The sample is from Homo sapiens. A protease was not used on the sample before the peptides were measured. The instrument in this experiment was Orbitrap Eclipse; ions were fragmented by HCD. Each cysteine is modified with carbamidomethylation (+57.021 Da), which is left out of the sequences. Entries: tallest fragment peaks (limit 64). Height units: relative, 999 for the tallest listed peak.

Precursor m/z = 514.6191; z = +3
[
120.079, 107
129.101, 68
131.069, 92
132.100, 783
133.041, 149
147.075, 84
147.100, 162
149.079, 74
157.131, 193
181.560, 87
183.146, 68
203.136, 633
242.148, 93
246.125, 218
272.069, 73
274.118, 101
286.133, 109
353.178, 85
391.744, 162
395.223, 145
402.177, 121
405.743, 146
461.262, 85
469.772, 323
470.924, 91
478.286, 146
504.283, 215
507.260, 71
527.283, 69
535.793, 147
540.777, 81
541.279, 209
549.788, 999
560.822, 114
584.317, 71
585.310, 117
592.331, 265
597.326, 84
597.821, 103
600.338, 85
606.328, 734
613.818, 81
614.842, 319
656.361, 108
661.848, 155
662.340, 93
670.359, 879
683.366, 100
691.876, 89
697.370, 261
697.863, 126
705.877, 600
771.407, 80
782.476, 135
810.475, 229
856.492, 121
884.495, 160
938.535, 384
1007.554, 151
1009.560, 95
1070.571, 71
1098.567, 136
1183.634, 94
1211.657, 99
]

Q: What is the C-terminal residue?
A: Leucine or isoleucine, written L/I.

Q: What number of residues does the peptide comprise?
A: Number of residues: 13.

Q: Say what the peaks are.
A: 132.10 is y1, 203.14 is y2, 600.34 is b5, 810.48 is b7, 405.74 is b7++, 938.54 is b8, 469.77 is b8++, 1098.57 is b9, 549.79 is b9++, 1211.66 is b10, 606.33 is b10++, 670.36 is b11++, 705.88 is b12++, 461.26 is b8-NH3++, 540.78 is b9-H2O++, 541.28 is b9-NH3++, 597.33 is b10-H2O++, 597.82 is b10-NH3++, 661.85 is b11-NH3++, 697.37 is b12-NH3++, 1070.57 is a9, 242.15 is internal IQ, 246.13 is internal CI-CO, 274.12 is internal CI, 402.18 is internal IQC, 133.04 is immonium C(cam)

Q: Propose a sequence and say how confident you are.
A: IKRDSPIQCIQAI (near certain)

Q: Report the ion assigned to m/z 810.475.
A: m/z 810.475 is assigned as b7, that is, the first 7 residues (IKRDSPI), charge 1+.

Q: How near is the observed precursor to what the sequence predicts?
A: m/z calculated: 514.6205. Resulting error: -2.6 ppm.